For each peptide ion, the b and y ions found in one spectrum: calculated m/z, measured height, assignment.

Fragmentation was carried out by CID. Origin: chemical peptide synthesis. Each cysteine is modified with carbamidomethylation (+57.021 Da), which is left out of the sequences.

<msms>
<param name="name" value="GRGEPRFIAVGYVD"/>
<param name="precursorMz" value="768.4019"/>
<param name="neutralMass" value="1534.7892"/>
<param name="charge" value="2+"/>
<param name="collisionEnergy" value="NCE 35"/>
<masses>233.113 271.151 396.177 400.194 400.712 457.254 492.772 520.282 542.307 552.266 570.817 623.304 652.349 653.348 661.841 701.883 736.388 739.891 800.416 883.456 913.500 984.537 1039.557 1136.610 1303.691 1322.674</masses>
<heights>2 2 1 44 9 4 9 3 12 2 12 2 39 37 5 100 68 4 2 1 3 1 2 79 1 14</heights>
<ion>"y2" "b3" "y3" "b4" "b7(2+)" "b8(2+)" "b9(2+)" "y9(2+)" "b10(2+)" "y5" "b11(2+)" "y6" "b12(2+)" "b6" "y12(2+)" "b13(2+)" "y7" "y13(2+)" "b7" "y8" "b8" "b9" "y9" "y10" "b12" "y12"</ion>
</msms>

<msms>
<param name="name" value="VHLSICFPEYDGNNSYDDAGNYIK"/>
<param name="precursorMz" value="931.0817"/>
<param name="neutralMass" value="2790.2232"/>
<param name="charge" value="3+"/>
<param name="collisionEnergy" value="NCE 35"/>
<masses>350.219 423.260 429.221 437.251 477.747 537.303 542.268 550.335 594.325 623.800 630.281 665.362 681.313 687.302 709.824 710.365 715.813 766.846 773.326 780.389 823.867 854.858 857.434 867.383 895.416 919.379 948.915 954.487 967.906 1006.428 1041.440 1058.479 1063.942 1083.529 1099.460 1121.455 1127.971 1145.511 1177.997 1184.992 1221.513 1246.593 1259.554 1266.524 1278.055 1323.066 1361.620 1373.597 1418.641 1430.618 1532.684 1545.645 1708.708</masses>
<heights>4 6 1 2 2 4 2 5 21 3 4 17 5 4 2 21 7 14 8 19 29 15 83 32 59 19 7 2 100 13 26 45 8 27 15 20 7 37 4 6 2 15 15 19 2 26 14 3 3 8 4 7 2</heights>
<ion>"b3" "y3" "b7(2+)" "b4" "b8(2+)" "y4" "b9(2+)" "b5" "y5" "b10(2+)" "y11(2+)" "y6" "b11(2+)" "y12(2+)" "b12(2+)" "b6" "y13(2+)" "b13(2+)" "y14(2+)" "y7" "b14(2+)" "y15(2+)" "b7" "b15(2+)" "y8" "y16(2+)" "b16(2+)" "b8" "y17(2+)" "b17(2+)" "y18(2+)" "y9" "b18(2+)" "b9" "b19(2+)" "y19(2+)" "b20(2+)" "y10" "y20(2+)" "b21(2+)" "y21(2+)" "b10" "y11" "b22(2+)" "y22(2+)" "b23(2+)" "b11" "y12" "b12" "y13" "b13" "y14" "y15"</ion>
</msms>

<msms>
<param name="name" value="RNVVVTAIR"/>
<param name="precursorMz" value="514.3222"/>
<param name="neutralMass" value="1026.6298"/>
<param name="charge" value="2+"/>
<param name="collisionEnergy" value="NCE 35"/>
<masses>175.119 271.151 288.203 359.240 370.220 436.272 460.288 469.288 559.356 568.357 658.425 669.404 740.441 757.493 853.525 871.536</masses>
<heights>67 24 5 14 10 5 14 19 19 19 29 24 71 33 100 81</heights>
<ion>"y1" "b2" "y2" "y3" "b3" "y8(2+)" "y4" "b4" "y5" "b5" "y6" "b6" "b7" "y7" "b8" "y8"</ion>
</msms>